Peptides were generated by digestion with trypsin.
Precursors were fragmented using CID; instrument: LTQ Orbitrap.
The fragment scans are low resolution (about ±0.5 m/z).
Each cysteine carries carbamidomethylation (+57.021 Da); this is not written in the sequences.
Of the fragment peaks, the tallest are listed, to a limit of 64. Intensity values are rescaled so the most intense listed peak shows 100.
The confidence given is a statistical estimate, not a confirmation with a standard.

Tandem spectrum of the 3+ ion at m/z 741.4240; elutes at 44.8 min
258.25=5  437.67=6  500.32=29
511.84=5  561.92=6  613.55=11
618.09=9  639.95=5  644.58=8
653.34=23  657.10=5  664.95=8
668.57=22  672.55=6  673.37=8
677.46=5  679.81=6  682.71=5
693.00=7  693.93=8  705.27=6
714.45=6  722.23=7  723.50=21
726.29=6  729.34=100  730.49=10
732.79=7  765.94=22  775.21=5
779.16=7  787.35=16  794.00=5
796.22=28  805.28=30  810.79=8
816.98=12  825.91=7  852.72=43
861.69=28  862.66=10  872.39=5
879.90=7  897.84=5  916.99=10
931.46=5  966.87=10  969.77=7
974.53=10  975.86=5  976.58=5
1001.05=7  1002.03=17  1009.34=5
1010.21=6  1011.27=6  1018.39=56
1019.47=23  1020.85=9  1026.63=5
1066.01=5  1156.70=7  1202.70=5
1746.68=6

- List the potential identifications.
  VLHYLPLGSAALATTTLPLDR
Reliability: firm

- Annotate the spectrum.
  805.28 = b16^2, 500.32 = y4, 723.50 = b6, 613.55 = y5, 966.87 = b19^2, 693.93 = y14^2, 969.77 = y9-H2O, 714.45 = y6, 561.92 = b11^2